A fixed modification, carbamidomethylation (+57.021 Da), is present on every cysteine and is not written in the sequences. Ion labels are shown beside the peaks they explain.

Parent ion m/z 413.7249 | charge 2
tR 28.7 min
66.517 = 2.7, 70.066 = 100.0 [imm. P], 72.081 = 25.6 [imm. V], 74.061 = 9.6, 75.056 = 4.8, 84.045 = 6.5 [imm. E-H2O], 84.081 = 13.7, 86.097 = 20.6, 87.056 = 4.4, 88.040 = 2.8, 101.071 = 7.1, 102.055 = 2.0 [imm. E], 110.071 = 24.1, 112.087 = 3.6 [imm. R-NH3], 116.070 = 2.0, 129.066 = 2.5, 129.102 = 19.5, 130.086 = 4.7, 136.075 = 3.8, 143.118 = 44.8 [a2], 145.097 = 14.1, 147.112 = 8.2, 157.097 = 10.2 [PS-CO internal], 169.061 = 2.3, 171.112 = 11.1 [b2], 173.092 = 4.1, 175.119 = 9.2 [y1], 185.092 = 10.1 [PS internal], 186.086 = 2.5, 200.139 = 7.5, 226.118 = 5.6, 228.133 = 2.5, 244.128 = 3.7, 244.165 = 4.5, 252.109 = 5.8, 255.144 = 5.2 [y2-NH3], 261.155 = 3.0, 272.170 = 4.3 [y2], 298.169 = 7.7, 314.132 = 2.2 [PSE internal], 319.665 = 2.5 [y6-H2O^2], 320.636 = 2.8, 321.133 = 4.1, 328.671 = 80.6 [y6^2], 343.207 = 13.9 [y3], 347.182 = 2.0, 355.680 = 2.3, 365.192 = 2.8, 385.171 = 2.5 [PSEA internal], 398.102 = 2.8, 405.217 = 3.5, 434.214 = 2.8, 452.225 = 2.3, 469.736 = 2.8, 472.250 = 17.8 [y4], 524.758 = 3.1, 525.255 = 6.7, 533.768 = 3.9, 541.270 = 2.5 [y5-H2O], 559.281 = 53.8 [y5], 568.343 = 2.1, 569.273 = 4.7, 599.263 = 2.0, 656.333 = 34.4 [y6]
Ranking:
* AVPSEAPR, almost certain
Mods: none
Theoretical neutral mass: 825.4345 Da
Precursor mass error: +0.9 ppm
Bond coverage: 6 of 7
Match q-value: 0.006
Measured neutral mass: 825.435 Da
Order not fixed by the main ion series: A1-V2

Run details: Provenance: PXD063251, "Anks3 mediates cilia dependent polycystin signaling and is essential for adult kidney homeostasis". Sampled organism(s): Mus musculus. Anti-Anks3 immunoprecipitation with Protein G magnetic beads; SDS-PAGE, 75 kDa band excised, in-gel reduction, alkylation and trypsin digestion; nanoACQUITY C18 nanoLC, Orbitrap HCD MS/MS, label-free quantitation, triplicate injections. Sample details: strain: Pkd1 flox/flox; Pax8rtTA; TetOCre; material: primary kidney cell culture; extract: anti-Anks3 immunoprecipitate, 75 kDa gel band. Enzyme: trypsin. The experiment used Q Exactive Plus as its mass spectrometer.